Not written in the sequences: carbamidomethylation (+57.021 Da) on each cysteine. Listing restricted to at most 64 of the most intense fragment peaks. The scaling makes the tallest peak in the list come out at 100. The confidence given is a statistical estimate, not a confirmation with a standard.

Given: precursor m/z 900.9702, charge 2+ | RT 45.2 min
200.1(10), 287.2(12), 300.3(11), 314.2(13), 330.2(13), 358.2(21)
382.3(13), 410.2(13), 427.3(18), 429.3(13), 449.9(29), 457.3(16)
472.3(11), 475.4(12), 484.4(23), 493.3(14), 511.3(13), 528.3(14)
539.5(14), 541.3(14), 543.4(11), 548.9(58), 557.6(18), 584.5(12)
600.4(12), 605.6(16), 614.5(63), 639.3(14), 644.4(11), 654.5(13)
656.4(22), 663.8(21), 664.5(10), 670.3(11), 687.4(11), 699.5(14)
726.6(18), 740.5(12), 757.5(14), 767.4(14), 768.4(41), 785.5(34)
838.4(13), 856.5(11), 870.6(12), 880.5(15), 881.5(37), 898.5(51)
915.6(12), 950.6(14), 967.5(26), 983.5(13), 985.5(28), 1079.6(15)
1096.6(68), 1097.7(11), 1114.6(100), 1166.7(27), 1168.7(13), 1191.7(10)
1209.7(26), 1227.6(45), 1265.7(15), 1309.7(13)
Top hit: QANITQEISEIVSGAAAV (confidence 0.99)
Modifications: none | Chemical formula: C76H129N21O29 | Calculated mass: 1799.9265 Da | Precursor error: -0.4 ppm | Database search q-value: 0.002 | Residues the ladder does not order: Q1-A2, S13-V18
Fragment matches: b2 at 200.1 | b3 at 314.2 | b4-NH3 at 410.2 | b4 at 427.3 | y6 at 475.4 | b5-NH3 at 511.3 | b5 at 528.3 | b6-NH3 at 639.3 | b6 at 656.4 | y8 at 687.4 | b7-H2O at 767.4 | b7-NH3 at 768.4 | b7 at 785.5 | a8 at 870.6 | b8-H2O at 880.5 | b8-NH3 at 881.5 | b8 at 898.5 | b9-H2O at 967.5 | b9 at 985.5 | b10-H2O at 1096.6 | b10-H2O 13C at 1097.7 | b10 at 1114.6 | b11-H2O at 1209.7 | b11 at 1227.6 | b12-NH3 at 1309.7

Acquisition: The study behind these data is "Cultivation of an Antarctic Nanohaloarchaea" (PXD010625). Conditions of this sample: run type: fraction series; organism: Candidatus Nanohaloarchaeum antarcticus with Halorubrum lacusprofundi (enrichment co-culture); material: cells (whole cell protein extract); extract: SDS-PAGE gel slice, in-gel trypsin digest; fraction: gel slice below 52 kDa. Protein digestion was performed with trypsin. The mass spectrometer used for acquisition was Orbitrap Fusion Lumos. Low-resolution MS/MS; allow 0.5 m/z on fragment masses.